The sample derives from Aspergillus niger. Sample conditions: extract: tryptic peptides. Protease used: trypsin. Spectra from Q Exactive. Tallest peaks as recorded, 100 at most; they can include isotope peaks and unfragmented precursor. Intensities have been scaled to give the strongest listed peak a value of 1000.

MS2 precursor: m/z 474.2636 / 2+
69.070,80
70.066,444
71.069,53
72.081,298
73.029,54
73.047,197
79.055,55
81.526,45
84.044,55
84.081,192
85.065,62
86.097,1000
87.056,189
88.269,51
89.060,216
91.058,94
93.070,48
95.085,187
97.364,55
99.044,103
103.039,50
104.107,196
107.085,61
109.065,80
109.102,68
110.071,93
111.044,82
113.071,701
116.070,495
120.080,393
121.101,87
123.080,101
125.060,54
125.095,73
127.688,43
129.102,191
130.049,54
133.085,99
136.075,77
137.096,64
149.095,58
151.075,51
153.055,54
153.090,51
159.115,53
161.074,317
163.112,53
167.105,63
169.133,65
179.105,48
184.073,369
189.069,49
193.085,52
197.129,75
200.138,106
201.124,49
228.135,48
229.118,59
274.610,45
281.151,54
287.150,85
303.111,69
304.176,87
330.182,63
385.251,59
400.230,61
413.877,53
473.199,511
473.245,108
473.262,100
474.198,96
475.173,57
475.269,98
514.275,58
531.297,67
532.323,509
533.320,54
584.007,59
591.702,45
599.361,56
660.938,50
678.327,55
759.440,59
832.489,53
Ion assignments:
116.070,y1
385.251,y3
532.323,y4
759.440,y6
189.069,b2
303.111,b3
161.074,a2
70.066,imm P
86.097,imm L/I
87.056,imm N
120.080,imm F
71.069,imm P M+1
Matches:
1. GMNIFRIP: highly likely, 95%
Molecular formula: C43H70N12O10S | Precursor error: +7.2 ppm | Matched intensity: 34% | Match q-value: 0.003 | Measured neutral mass: 946.513 Da | Cleavage: one end was not made by the enzyme | Order not fixed by the main ion series: G1-M2, R6-I7